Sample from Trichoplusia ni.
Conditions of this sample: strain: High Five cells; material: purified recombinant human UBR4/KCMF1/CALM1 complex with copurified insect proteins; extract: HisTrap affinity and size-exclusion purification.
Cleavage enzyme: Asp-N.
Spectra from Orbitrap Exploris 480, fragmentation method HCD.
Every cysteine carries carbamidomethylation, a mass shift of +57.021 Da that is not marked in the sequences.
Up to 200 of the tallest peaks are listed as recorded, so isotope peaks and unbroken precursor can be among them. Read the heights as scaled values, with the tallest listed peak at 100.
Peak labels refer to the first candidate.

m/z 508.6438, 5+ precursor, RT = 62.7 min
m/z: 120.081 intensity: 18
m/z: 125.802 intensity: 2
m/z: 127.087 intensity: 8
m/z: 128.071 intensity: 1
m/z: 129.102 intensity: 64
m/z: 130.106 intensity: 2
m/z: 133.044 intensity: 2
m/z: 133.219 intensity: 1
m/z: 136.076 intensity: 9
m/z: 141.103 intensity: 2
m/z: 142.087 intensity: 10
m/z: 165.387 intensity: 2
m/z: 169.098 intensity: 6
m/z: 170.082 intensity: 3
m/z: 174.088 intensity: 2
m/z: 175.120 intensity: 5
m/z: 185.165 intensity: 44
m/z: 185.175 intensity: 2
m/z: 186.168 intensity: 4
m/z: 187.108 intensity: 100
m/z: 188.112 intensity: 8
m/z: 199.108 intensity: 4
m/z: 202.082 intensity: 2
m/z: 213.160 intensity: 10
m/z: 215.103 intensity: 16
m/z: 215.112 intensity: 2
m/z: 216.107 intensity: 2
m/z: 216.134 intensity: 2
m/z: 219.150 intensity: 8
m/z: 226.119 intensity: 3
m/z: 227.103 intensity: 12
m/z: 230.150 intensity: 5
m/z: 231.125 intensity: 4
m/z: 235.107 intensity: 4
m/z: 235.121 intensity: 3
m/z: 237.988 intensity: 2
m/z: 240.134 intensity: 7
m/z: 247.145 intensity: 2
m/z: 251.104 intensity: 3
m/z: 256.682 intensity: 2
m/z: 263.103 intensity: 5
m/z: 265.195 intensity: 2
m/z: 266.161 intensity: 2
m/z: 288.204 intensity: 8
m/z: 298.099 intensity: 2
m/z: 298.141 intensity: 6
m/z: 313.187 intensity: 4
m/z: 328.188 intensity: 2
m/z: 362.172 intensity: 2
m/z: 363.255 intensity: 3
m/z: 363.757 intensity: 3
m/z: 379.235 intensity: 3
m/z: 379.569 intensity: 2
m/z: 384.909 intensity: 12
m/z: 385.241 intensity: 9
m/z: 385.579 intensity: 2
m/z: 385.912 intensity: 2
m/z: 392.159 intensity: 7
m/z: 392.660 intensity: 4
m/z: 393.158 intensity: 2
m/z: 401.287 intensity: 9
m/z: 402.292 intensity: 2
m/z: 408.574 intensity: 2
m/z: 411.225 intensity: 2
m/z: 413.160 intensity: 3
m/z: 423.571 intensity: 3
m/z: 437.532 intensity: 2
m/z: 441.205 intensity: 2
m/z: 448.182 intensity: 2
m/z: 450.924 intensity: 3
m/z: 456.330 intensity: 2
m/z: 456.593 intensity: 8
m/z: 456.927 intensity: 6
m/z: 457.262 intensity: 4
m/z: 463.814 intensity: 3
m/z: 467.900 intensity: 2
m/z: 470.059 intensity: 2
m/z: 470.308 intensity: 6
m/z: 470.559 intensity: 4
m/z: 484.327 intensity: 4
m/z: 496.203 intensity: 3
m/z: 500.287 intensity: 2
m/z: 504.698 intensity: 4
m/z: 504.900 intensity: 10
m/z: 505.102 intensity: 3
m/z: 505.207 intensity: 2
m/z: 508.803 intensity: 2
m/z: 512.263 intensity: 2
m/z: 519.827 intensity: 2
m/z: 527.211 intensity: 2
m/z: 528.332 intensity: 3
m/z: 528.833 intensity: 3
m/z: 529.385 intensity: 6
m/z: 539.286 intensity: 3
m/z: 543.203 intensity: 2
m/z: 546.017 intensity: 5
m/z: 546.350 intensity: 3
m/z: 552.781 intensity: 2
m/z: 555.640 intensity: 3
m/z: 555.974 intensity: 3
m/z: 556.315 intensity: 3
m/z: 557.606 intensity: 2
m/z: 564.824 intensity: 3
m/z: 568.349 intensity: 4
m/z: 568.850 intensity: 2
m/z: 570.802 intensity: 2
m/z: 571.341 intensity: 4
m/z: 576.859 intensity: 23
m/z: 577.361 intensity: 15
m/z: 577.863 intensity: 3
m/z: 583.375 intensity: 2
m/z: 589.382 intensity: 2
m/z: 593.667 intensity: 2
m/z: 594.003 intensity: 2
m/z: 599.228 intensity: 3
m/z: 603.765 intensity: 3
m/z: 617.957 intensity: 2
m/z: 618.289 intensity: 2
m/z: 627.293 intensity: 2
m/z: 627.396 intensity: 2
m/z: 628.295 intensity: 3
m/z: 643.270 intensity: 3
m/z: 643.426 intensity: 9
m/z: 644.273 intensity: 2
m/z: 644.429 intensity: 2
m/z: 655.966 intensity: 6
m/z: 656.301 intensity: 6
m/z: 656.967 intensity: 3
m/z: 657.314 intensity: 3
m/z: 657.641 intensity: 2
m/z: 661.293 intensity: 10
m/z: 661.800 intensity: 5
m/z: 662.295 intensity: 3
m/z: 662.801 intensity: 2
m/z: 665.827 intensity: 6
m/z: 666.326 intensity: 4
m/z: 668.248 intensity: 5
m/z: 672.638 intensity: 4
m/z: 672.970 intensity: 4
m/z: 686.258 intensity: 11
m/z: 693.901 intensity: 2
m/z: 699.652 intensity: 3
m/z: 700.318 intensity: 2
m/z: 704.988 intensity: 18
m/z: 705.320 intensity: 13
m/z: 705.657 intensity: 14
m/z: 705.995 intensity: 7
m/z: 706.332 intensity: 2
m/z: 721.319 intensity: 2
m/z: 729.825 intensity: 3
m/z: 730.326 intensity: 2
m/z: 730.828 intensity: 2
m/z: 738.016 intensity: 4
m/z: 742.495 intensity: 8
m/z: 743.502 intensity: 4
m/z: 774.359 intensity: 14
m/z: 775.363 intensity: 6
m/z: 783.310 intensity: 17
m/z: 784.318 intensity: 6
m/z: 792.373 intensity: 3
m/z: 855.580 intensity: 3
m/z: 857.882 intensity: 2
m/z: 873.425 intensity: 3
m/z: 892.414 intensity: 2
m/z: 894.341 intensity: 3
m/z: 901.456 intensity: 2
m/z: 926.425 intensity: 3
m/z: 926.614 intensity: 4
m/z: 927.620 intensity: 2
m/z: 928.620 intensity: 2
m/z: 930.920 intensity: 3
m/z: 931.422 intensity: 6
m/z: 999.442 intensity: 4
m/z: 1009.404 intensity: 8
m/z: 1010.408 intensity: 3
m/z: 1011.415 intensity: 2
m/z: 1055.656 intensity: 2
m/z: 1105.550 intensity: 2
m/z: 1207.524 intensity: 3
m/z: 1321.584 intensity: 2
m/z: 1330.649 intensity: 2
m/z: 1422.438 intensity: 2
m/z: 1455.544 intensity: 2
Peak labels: 413.160 = y3 | 599.228 = y5 | 686.258 = y6 | 783.310 = y7 | 392.159 = y7++ | 1009.404 = y9 | 505.207 = y9++ | 1321.584 = y12 | 661.293 = y12++ | 441.205 = y12+++ | 729.825 = y13++ | 655.966 = y17+++ | 704.988 = y18+++ | 738.016 = y19+++ | 215.103 = b2 | 328.188 = b3 | 235.121 = y2-H2O | 668.248 = y6-H2O | 894.341 = y8-H2O | 496.203 = y9-H2O++ | 603.765 = y11-H2O++ | 721.319 = y13-NH3++ | 556.315 = b5-H2O | 187.108 = a2 | 313.187 = int(PSK) | 362.172 = int(VFD) | 527.211 = int(FDYT) | 539.286 = int(PSKPE) | 120.081 = imm(F) | 133.044 = imm(C(cam)) | 136.076 = imm(Y) | 188.112 = a2 13C | 216.107 = b2 13C | 392.660 = y7++ 13C | 393.158 = y7++ 13C2 | 656.301 = y17+++ 13C | 661.800 = y12++ 13C | 705.320 = y18+++ 13C | 705.657 = y18+++ 13C2 | 705.995 = y18+++ 13C3 | 730.326 = y13++ 13C | 730.828 = y13++ 13C2 | 784.318 = y7 13C | 1010.408 = y9 13C | 1011.415 = y9 13C2
Candidates, best first:
#1 DVLVFDYTKHPSKPEPSGECHP | 99%
PTMs: only the fixed ones; Mass error: -0.9 ppm; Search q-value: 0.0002; Source protein: Probable histone-binding protein Caf1 (LOC113509042, A0A7E5X604); Location: 150-171; Order taken from the database: D1-V2, D6-K9, P11-K13, P14-E15, G18-E19, C20-P22